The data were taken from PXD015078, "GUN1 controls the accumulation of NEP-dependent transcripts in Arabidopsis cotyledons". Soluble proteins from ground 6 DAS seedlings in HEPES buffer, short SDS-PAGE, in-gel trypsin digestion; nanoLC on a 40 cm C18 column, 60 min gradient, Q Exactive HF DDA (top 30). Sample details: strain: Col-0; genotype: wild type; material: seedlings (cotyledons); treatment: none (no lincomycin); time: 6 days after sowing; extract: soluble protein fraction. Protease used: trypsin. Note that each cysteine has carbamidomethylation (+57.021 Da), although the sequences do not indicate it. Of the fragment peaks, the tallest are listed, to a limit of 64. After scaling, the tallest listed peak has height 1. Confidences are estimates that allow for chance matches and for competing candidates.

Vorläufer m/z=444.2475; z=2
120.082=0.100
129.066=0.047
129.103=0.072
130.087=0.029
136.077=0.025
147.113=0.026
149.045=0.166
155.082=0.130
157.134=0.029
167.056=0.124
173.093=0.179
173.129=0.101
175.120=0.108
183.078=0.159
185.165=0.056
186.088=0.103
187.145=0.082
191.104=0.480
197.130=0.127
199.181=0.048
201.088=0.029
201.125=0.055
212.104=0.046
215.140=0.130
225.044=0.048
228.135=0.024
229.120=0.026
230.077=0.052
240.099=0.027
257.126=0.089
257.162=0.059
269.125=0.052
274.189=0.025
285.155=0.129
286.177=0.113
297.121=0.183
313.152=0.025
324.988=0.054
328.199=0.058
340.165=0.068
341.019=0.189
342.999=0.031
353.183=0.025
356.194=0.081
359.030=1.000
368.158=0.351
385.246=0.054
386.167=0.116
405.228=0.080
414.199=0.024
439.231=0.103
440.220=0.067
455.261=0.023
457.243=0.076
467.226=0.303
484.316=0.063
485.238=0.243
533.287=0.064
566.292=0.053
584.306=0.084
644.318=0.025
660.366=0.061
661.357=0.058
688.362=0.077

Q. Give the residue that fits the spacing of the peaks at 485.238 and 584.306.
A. It works out to 99.068, which fits valine (V) (residue mass 99.068).

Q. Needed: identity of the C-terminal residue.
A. A (alanine).

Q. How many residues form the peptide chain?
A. 10 amino acid residues.

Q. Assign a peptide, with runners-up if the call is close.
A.
- EAGGAVVLTA, probability 99%

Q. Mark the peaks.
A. y2 (191.104) | b2 (201.088) | b5 (386.167) | b6 (485.238) | b7 (584.306) | y3-H2O (286.177) | y4-H2O (385.246) | y5-H2O (484.316) | b2-H2O (183.078) | b3-H2O (240.099) | b4-H2O (297.121) | b5-H2O (368.158) | b6-H2O (467.226) | b7-H2O (566.292) | a2 (173.093) | a6 (457.243) | int(AGG) (186.088) | int(GAV) (228.135) | int(AGGA) (257.126) | int(GGAV) (285.155)

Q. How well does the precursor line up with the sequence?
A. With a calculated m/z of 444.2453, the error comes to +5.0 ppm.

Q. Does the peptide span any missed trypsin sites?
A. None.

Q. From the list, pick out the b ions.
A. b2, b5, b6 and b7.